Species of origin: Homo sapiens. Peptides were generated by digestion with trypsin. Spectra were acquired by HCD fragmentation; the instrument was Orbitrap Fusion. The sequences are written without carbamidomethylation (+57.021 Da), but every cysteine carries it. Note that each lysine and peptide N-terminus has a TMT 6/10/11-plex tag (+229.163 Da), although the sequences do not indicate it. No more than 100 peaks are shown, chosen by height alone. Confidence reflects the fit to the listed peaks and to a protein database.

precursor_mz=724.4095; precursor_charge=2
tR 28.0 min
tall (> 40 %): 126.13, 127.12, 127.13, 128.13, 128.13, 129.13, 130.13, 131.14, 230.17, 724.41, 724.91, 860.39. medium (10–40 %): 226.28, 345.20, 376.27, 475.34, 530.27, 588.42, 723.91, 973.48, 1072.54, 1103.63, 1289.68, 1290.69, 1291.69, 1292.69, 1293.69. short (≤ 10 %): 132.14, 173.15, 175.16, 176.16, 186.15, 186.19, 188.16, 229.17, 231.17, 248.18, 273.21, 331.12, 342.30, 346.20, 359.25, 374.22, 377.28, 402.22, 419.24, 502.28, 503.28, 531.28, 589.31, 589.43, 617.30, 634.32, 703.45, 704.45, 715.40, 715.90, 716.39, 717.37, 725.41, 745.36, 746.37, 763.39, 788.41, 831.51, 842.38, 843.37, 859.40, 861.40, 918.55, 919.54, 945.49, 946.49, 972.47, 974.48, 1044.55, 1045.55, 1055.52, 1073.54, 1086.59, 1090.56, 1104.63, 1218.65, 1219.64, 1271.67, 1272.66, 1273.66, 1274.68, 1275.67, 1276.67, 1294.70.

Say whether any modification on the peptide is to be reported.
Yes. The peptide carries the following: deamidation on N1.

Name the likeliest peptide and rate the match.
{"N[+0.9840]GQSQDLVK": 0.99}

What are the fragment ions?
126.13 (reporter); 127.12 (reporter); 127.13 (reporter); 128.13 (reporter); 128.13 (reporter); 129.13 (reporter); 130.13 (reporter); 131.14 (reporter); 132.14 (reporter iso1); 230.17 (intact tag); 231.17 (intact tag iso1); 331.12 (int. SQD); 345.20 (b1); 346.20 (b1 iso1); 359.25 (y1-NH3); 374.22 (a2); 376.27 (y1); 377.28 (y1 iso1); 402.22 (b2); 475.34 (y2); 502.28 (a3); 530.27 (b3); 531.28 (b3 iso1); 588.42 (y3); 589.31 (a4); 589.43 (y3 iso1); 617.30 (b4); 703.45 (y4); 704.45 (y4 iso1); 715.40 (p-H2O++); 715.90 (p-NH3++); 716.39 (p-NH3++ iso1); 717.37 (a5); 724.41 (p++); 724.91 (p++ iso1); 725.41 (p++ iso2); 745.36 (b5); 746.37 (b5 iso1); 831.51 (y5); 842.38 (b6-H2O); 843.37 (b6-NH3); 860.39 (b6); 861.40 (b6 iso1); 918.55 (y6); 973.48 (b7); 974.48 (b7 iso1); 1044.55 (a8); 1045.55 (a8 iso1); 1055.52 (b8-NH3); 1072.54 (b8); 1073.54 (b8 iso1); 1086.59 (y8-NH3); 1103.63 (y8); 1104.63 (y8 iso1)

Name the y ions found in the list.
y1, y2, y3, y4, y5, y6 and y8.